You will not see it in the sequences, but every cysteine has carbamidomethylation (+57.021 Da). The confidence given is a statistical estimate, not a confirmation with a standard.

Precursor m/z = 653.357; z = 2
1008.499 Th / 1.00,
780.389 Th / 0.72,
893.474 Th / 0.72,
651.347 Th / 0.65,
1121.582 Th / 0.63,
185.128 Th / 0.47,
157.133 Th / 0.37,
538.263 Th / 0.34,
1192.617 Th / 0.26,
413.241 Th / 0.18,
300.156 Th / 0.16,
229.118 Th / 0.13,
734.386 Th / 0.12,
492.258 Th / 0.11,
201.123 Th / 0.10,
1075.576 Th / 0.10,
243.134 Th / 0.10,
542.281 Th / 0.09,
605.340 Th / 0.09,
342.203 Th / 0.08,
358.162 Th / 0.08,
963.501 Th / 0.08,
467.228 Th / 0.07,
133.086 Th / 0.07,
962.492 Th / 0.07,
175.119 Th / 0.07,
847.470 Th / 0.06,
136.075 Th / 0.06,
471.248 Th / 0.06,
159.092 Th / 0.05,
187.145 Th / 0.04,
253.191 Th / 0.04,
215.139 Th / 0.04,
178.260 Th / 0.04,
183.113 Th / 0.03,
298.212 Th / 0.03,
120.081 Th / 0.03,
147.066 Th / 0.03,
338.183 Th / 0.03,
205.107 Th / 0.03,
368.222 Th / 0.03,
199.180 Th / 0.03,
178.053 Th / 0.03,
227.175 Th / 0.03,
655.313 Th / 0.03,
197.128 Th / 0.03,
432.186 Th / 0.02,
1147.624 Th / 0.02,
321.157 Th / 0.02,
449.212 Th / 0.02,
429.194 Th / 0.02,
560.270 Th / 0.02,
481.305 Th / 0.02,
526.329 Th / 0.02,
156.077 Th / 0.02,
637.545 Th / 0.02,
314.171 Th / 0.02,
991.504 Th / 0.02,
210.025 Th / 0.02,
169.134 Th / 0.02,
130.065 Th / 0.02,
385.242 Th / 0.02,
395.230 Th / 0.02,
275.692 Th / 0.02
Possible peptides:
1) LALDIEIAT[Formyl]YR	45%
2) LALDLEIAT[Formyl]YR	45%
Neutral mass: 1304.699 Da
Fragment annotation (top candidate):
1008.499 Th / 1.00 (y8),
780.389 Th / 0.72 (y6),
893.474 Th / 0.72 (y7),
651.347 Th / 0.65 (y5),
1121.582 Th / 0.63 (y9),
185.128 Th / 0.47 (b2),
157.133 Th / 0.37 (a2),
538.263 Th / 0.34 (y4),
1192.617 Th / 0.26 (y10),
413.241 Th / 0.18 (b4),
300.156 Th / 0.16 (int(ALD)),
229.118 Th / 0.13 (int(LD)),
734.386 Th / 0.12 (?),
492.258 Th / 0.11 (?),
201.123 Th / 0.10 (int(LD-CO)),
1075.576 Th / 0.10 (?),
243.134 Th / 0.10 (int(IE)),
542.281 Th / 0.09 (?),
605.340 Th / 0.09 (?),
342.203 Th / 0.08 (int(LDI)),
358.162 Th / 0.08 (int(DIE)),
963.501 Th / 0.08 (?),
467.228 Th / 0.07 (y3),
133.086 Th / 0.07 (?),
962.492 Th / 0.07 (?),
175.119 Th / 0.07 (y1),
847.470 Th / 0.06 (?),
136.075 Th / 0.06 (imm. Y),
471.248 Th / 0.06 (int(LDIE)),
159.092 Th / 0.05 (?),
187.145 Th / 0.04 (?),
253.191 Th / 0.04 (?),
215.139 Th / 0.04 (int(IE-CO)),
178.260 Th / 0.04 (?),
183.113 Th / 0.03 (?),
298.212 Th / 0.03 (b3),
120.081 Th / 0.03 (?),
147.066 Th / 0.03 (?),
338.183 Th / 0.03 (y2),
205.107 Th / 0.03 (?),
368.222 Th / 0.03 (?),
199.180 Th / 0.03 (?),
178.053 Th / 0.03 (?),
227.175 Th / 0.03 (?),
655.313 Th / 0.03 (?),
197.128 Th / 0.03 (?),
432.186 Th / 0.02 (?),
1147.624 Th / 0.02 (?),
321.157 Th / 0.02 (y2-NH3),
449.212 Th / 0.02 (y3-H2O),
429.194 Th / 0.02 (?),
560.270 Th / 0.02 (?),
481.305 Th / 0.02 (?),
526.329 Th / 0.02 (b5),
156.077 Th / 0.02 (?),
637.545 Th / 0.02 (?),
314.171 Th / 0.02 (int(EIA)),
991.504 Th / 0.02 (?),
210.025 Th / 0.02 (?),
169.134 Th / 0.02 (?),
130.065 Th / 0.02 (?),
385.242 Th / 0.02 (a4),
395.230 Th / 0.02 (b4-H2O),
275.692 Th / 0.02 (?)

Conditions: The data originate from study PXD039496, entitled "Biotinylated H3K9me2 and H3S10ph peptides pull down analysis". The material is from Mus musculus. Experimental condition: strain: EGFP-SSC cell line; material: spermatogonial stem cell lysate; treatment: H3K9me2 peptide bait; time: 48 h differentiation co-culture; extract: biotin-streptavidin peptide pull-down, on-bead digest. Peptides were produced with trypsin as the protease. Acquired on Orbitrap Fusion Lumos. Processing: isotope clusters collapsed and converted to charge 1; other peaks left as measured.